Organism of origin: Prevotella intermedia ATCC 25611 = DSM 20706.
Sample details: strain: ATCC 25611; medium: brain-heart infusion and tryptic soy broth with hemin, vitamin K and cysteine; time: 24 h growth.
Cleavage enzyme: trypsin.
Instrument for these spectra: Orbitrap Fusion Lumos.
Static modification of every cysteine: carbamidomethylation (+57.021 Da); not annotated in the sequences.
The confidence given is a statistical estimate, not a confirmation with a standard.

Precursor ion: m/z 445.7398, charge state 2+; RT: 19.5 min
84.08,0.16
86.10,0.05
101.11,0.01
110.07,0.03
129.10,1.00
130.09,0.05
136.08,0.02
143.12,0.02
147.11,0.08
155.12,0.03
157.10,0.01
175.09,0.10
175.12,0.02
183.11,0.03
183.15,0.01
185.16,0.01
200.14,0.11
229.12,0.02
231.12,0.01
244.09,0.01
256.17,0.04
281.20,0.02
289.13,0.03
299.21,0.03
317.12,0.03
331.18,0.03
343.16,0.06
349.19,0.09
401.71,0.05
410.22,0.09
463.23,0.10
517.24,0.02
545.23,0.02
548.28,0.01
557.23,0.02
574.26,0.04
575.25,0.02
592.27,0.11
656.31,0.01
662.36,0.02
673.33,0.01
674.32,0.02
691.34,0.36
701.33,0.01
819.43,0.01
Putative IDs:
- AKVENW[+15.9949]K - 90%
PTMs: oxidation on W6; Molecular formula: C40H63N11O12; Calculated mass: 889.4658 Da; Error: -0.8 ppm; Intensity explained: 85%; Bond coverage: 6 of 6; From protein: Phosphoenolpyruvate carboxykinase (ATP) (pckA, A0A2D3L7E1); Protein's organism: Prevotella intermedia; Residues whose order the peaks leave open: none
Marked peaks: 147.11 [y1], 349.19 [y2], 463.23 [y3], 592.27 [y4], 691.34 [y5], 819.43 [y6], 410.22 [y6^2], 200.14 [b2], 299.21 [b3], 129.10 [y1-H2O], 130.09 [y1-NH3], 331.18 [y2-H2O], 574.26 [y4-H2O], 673.33 [y5-H2O], 674.32 [y5-NH3], 401.71 [y6-NH3^2], 183.11 [b2-NH3], 281.20 [b3-H2O], 229.12 [int. VE], 244.09 [int. EN], 289.13 [int. NW[+15.9949]-CO], 317.12 [int. NW[+15.9949]], 343.16 [int. VEN], 545.23 [int. VENW[+15.9949]], 84.08 [Imm-K-NH3], 101.11 [Imm-K]